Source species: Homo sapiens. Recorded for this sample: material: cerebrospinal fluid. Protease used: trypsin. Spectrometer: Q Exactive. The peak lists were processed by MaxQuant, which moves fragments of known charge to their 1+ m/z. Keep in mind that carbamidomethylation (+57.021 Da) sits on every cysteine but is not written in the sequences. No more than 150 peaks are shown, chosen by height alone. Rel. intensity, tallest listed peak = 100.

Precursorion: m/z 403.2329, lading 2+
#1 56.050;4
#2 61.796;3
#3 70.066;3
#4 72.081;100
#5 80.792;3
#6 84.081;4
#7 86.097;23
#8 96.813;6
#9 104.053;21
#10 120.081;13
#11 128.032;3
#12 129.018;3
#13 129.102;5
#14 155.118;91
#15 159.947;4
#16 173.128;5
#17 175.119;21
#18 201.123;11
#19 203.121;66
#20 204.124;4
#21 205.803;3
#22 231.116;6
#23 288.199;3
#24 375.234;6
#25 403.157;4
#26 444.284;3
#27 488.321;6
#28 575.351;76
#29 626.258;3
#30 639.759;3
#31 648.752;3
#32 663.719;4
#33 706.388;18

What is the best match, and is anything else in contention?
VMSISIR (0.90); or VMTVTVR (0.05)
Another sequence also explains some of the peaks.

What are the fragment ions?
imm. V (72.081), y5 (575.351), a2 (203.121), imm. L/I (86.097), y1 (175.119), imm. M (104.053), y6 (706.388), internal SI (201.123), y4 (488.321), b2 (231.116), y3 (375.234), internal SI-CO (173.128), a2 iso1 (204.124), y2 (288.199)

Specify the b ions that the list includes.
b2.